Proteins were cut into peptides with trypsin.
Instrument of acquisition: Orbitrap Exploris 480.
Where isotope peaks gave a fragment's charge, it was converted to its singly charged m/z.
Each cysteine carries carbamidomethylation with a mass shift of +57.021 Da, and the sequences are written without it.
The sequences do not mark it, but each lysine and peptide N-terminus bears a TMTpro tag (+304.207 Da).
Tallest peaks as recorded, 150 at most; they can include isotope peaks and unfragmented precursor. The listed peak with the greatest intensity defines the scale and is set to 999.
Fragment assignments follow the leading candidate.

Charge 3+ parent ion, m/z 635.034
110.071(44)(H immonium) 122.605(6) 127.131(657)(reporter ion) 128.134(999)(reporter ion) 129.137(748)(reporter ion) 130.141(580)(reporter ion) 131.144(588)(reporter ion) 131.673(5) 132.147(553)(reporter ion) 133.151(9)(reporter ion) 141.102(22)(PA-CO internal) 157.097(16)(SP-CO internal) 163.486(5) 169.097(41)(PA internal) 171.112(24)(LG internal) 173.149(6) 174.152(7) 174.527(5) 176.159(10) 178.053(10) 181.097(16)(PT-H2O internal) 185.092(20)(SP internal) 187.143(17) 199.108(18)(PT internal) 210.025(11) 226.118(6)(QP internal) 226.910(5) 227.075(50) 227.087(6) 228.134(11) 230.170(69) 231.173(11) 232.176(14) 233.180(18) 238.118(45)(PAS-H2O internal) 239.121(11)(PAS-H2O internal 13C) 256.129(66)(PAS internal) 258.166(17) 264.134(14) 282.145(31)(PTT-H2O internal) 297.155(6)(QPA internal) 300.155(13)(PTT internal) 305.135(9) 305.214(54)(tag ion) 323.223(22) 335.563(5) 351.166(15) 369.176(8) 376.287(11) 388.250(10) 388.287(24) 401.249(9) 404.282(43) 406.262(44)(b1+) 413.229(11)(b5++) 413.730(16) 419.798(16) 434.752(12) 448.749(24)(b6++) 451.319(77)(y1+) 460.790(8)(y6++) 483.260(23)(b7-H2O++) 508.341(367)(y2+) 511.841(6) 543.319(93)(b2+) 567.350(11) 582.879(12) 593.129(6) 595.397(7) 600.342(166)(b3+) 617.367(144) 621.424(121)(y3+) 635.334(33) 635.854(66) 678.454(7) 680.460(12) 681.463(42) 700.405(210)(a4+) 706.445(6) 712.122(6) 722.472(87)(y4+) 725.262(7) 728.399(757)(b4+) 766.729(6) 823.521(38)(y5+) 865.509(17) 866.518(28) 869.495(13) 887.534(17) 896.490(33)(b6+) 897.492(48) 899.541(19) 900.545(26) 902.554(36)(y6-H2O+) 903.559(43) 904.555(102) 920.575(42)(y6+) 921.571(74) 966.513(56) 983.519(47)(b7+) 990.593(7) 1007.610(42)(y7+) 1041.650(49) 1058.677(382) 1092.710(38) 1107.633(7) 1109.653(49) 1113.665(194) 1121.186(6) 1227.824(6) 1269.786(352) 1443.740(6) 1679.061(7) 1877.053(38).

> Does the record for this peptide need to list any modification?
None.

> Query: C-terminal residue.
K (lysine).

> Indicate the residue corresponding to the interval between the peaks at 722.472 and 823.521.
A difference of 101.049 is observed; it matches threonine (T), residue mass 101.048.

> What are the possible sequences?
THGQPASPTTLGK, near certain

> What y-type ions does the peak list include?
y1, y2, y3, y4, y5, y6 and y7.

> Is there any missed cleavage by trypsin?
None present.

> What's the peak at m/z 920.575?
At m/z 920.575 the ion is y6+, which denotes the last 6 residues (PTTLGK), charge 1+.